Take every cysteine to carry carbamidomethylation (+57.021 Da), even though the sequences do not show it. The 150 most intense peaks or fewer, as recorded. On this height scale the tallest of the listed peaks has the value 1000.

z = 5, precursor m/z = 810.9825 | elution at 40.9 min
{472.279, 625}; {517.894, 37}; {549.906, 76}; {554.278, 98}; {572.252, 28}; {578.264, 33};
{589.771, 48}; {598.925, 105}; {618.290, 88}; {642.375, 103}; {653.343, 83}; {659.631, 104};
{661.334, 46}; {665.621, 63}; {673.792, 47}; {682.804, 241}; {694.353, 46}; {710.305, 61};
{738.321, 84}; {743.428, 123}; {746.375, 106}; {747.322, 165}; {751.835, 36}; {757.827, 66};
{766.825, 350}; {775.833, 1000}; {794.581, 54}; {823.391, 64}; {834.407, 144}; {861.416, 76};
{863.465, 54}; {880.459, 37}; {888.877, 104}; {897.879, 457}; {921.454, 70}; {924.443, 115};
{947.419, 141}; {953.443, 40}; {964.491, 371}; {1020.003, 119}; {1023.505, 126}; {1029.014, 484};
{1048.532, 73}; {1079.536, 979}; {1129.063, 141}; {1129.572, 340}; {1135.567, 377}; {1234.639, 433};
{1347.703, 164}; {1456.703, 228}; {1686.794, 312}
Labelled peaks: 472.28 y4+, 642.38 y6+ +GI, 743.43 y7+ +T, 1048.53 y9+ +SW[Dioxidation], 1135.57 y10+ +S, 1234.64 y11+ +V, 1347.70 y12+ +I, 863.47 y15++ +IQH, 964.49 y17++ +SD, 1029.01 y18++ +E, 1079.54 y19++ +T, 1129.06 y20++ +V, 834.41 y22+++ +PM[Oxidation], 661.33 b6+, 861.42 b8+ +AE, 589.77 b11++ +SET, 618.29 b12++ +G, 682.80 b13++ +E, 747.32 b14++ +E, 775.83 b15++ +G, 549.91 b16+++ +P, 897.88 b17++ +M[Oxidation], 598.93 b17+++, 947.42 b18++ +V, 665.62 b19+++ +T, 1020.00 y18-H2O++, 1686.79 y31-H2O++, 673.79 b13-H2O++, 738.32 b14-H2O++, 766.83 b15-H2O++, 888.88 b17-H2O++, 1129.57 y20++ iso1
Interpretation: GKEMSKAESETGEEGPM[Oxidation]VTESDIQHIVSSW[Dioxidation]TGIPVEK, probability 75%; or GKEMSKAESETGEEGP[Oxidation]MVTESDIQHIVSSW[Dioxidation]TGIPVEK, probability 10%
The site of the modification is ambiguous.
From protein: Chaperone protein ClpC1, chloroplastic (CLPC1, Q9FI56)
Position in protein: 554-590
Protein's organism: Arabidopsis thaliana

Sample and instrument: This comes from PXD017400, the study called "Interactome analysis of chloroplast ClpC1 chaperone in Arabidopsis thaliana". Sample origin: Arabidopsis thaliana. Conditions of this sample: material: rosette leaf, StrepTactin affinity eluate. For digestion, trypsin was used. What were the spectra measured on? Q Exactive.